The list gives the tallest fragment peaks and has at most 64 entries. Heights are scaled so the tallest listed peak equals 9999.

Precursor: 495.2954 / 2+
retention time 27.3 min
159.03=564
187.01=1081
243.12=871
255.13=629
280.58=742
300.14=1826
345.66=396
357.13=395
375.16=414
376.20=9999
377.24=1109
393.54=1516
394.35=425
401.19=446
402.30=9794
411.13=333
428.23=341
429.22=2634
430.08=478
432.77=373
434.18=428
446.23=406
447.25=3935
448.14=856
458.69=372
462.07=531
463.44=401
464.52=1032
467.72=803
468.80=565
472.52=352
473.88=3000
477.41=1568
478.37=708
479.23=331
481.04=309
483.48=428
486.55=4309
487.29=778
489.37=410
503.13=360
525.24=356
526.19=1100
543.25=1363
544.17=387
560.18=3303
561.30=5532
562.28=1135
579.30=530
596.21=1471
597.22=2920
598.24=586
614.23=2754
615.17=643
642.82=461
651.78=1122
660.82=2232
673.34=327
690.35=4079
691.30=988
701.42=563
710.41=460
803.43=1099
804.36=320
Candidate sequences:
#1 SVIENAK[+229.1629] (98%)
Mods: a TMT 6/10/11-plex tag on K7 | Monoisotopic mass: 988.5756 Da | Intensity explained: 70% | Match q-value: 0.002 | Neutral mass: 988.576 Da | Stretches of unproven order: S1-V2
Peak identities:
- 159.03: a2
- 187.01: b2
- 300.14: b3
- 345.66: y4++
- 376.20: y1
- 377.24: y1 M+1
- 401.19: a4
- 402.30: y5++
- 411.13: b4-H2O
- 429.22: b4
- 430.08: b4 M+1
- 447.25: y2
- 448.14: y2 M+1
- 486.55: p-H2O++
- 525.24: b5-H2O
- 526.19: b5-NH3
- 543.25: b5
- 544.17: b5 M+1
- 561.30: y3
- 562.28: y3 M+1
- 596.21: b6-H2O
- 597.22: b6-NH3
- 598.24: b6-NH3 M+1
- 614.23: b6
- 615.17: b6 M+1
- 673.34: y4-NH3
- 690.35: y4
- 691.30: y4 M+1
- 803.43: y5
- 804.36: y5 M+1

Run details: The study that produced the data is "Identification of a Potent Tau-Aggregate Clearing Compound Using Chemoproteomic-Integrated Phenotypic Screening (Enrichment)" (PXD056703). Sample source (organism): Homo sapiens. Sample details: strain: SH-SY5Y; material: cell lysate; extract: streptavidin enrichment of probe-labelled proteins. Enzyme used for proteolysis: trypsin. Data were collected with CID fragmentation on Orbitrap Fusion Lumos. Fragment m/z values are accurate only to about 0.5.